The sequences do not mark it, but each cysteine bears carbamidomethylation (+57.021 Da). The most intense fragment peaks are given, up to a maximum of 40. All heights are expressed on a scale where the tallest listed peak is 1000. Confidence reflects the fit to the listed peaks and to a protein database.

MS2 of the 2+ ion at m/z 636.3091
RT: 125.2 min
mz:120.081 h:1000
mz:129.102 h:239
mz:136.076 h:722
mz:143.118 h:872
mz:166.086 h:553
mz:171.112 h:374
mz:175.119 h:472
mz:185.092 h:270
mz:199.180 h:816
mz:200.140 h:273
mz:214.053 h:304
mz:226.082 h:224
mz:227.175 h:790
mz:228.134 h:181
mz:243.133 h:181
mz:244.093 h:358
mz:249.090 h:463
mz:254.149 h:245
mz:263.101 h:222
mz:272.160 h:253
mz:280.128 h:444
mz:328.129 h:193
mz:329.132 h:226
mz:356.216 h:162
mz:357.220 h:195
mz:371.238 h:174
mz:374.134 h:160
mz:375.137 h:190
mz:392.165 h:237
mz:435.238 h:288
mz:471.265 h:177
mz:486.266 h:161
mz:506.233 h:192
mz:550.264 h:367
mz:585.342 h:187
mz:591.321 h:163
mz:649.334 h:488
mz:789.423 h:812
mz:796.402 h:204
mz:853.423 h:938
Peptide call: GITM(ox)GFVDLM(ox)R
ID confidence: secure, 99%
Alternatives: n/a
Modified residues: oxidation on M4 and oxidation on M10 | Explained intensity: 45% | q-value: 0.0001 | Order not shown by the fragments: G1-I2, L9-M10
Ion assignments: imm F 120.08; a2 143.12; b2 171.11; y1 175.12; b3-H2O 254.15; b3 272.16; y3-CH4SO 371.24; y3 435.24; y4-CH4SO 486.27; y4 550.26; y5 649.33; y7-CH4SO 789.42; y6 796.40; y7 853.42

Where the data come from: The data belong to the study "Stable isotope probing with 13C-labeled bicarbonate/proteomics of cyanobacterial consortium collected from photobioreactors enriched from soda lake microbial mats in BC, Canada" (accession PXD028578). Stable isotope probing with 13C-bicarbonate combined with metaproteomics was used to follow carbon transfer from the cyanobacterium Candidatus Phormidium alkaliphilum to heterotrophic members of an alkaliphilic soda-lake consortium. Cultures from a stirred photobioreactor received 2% 13C bicarbonate under a 16:8 h light:dark cycle. Samples were taken initially and at the end of each day and night over two days. Cell pellets lysed in SDT buffer with bead beating and heating; FASP tryptic digestion; nanoLC on 50 cm PepMap C18 column, 260 min gradient, Q Exactive Plus Orbitrap; 13C/12C of peptides by Calis-p. The sample: organism: cyanobacterial consortium (Candidatus Phormidium alkaliphilum with heterotrophic bacteria); material: cell pellet; treatment: 13C-bicarbonate (2% 13C); setting: stirred photobioreactor, 16:8 h light:dark. Proteins were subjected to digestion with trypsin. Fragmentation was done with HCD.